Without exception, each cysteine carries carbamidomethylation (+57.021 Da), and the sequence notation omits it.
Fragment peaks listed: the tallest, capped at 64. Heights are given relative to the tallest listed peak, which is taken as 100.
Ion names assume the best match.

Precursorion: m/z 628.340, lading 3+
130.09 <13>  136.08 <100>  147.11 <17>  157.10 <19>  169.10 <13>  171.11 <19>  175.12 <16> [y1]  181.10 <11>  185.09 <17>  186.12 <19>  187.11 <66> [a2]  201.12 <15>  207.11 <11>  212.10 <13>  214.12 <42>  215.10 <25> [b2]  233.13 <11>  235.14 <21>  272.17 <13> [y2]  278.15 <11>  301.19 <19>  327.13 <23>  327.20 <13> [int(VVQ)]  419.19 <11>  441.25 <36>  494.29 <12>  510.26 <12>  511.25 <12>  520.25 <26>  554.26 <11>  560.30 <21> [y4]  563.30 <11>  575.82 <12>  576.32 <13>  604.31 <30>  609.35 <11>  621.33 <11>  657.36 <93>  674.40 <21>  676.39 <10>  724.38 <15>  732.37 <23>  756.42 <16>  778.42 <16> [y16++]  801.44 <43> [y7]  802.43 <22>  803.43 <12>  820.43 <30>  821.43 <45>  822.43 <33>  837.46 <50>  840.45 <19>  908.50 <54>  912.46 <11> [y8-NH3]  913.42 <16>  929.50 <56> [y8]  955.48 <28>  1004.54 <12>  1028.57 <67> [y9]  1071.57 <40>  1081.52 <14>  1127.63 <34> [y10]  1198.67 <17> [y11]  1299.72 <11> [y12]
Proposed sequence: DVIGAGATAVVQGAICKPR
How sure: 90%
PTMs: only the fixed ones
Cleavages seen: 11 of 18

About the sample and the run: The sample was taken from Mytilus edulis. Recorded for this sample: material: digestive gland mitochondria; extract: phosphoprotein enrichment; treatment: normoxic control. Digestion was done with trypsin. Acquired on Q Exactive.